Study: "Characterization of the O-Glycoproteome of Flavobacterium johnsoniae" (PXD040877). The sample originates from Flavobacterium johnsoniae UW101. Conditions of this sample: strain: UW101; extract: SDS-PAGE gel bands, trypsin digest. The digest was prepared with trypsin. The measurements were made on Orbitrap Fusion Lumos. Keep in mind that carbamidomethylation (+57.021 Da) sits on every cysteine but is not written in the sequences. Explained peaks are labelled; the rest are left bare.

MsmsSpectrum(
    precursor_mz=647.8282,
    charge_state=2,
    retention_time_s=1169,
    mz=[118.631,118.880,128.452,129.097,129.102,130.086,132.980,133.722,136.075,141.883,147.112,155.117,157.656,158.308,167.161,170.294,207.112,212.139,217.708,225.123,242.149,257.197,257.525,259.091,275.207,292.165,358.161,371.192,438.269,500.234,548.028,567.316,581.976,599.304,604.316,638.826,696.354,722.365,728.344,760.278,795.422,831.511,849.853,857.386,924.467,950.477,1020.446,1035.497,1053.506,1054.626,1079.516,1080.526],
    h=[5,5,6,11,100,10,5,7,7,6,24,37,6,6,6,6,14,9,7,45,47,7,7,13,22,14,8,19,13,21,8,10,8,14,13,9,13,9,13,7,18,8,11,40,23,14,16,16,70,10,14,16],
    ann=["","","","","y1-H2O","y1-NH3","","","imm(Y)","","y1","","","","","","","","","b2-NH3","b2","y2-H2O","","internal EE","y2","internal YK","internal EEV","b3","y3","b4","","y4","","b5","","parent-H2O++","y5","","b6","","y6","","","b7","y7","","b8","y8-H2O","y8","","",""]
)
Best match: [Delta:H(2)C(2)]-SKEEVEEYKK
Assignment confidence: 85%
Mods: an acetaldehyde adduct on the N-terminus
Calculated mass: 1293.6452 Da
Explained intensity: 69%
Bond coverage: 8 of 9
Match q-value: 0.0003
Source protein: Pyruvate dehydrogenase E1 component subunit alpha (pdhA, A5FJN8)
Position in protein: 255-264
Taxon: Flavobacterium johnsoniae
Order not shown by the fragments: S1-K2